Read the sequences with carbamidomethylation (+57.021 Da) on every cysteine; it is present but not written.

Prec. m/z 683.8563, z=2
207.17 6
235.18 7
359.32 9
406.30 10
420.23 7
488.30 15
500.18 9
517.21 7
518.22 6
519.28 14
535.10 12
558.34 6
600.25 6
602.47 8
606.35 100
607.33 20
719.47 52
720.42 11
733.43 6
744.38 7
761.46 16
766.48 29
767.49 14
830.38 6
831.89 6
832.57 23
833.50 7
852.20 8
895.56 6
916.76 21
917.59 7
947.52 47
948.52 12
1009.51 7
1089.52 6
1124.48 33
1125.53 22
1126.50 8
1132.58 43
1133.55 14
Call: YAGQDLISLQMK
Probability: 99%
Other contenders: none close
Mods: none
Elemental formula: C60H99N15O19S
Theoretical neutral mass: 1365.6962 Da
Error: +1.3 ppm
Share of listed intensity explained: 67%
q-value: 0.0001
Protein's organism: Bdellovibrio bacteriovorus
Explained peaks: [(207.17, "a2"), (235.18, "b2"), (406.30, "y3"), (420.23, "b4"), (517.21, "b5-H2O"), (519.28, "y4"), (535.10, "b5"), (602.47, "y11^2"), (606.35, "y5"), (607.33, "y5 M+1"), (719.47, "y6"), (720.42, "y6 M+1"), (733.43, "a7"), (744.38, "b7-NH3"), (761.46, "b7"), (830.38, "b8-H2O"), (832.57, "y7"), (833.50, "y7 M+1"), (947.52, "y8"), (948.52, "y8 M+1"), (1089.52, "b10"), (1132.58, "y10"), (1133.55, "y10 M+1")]

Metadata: Sample details: organism: Bdellovibrio bacteriovorus; material: cells; extract: sucrose gradient top fraction (soluble cytosolic proteins); method: LTQ Orbitrap Velos, CID, 120 min stepped gradient. Proteins were subjected to digestion with trypsin. These are CID spectra. The fragment scans are low resolution (about ±0.5 m/z).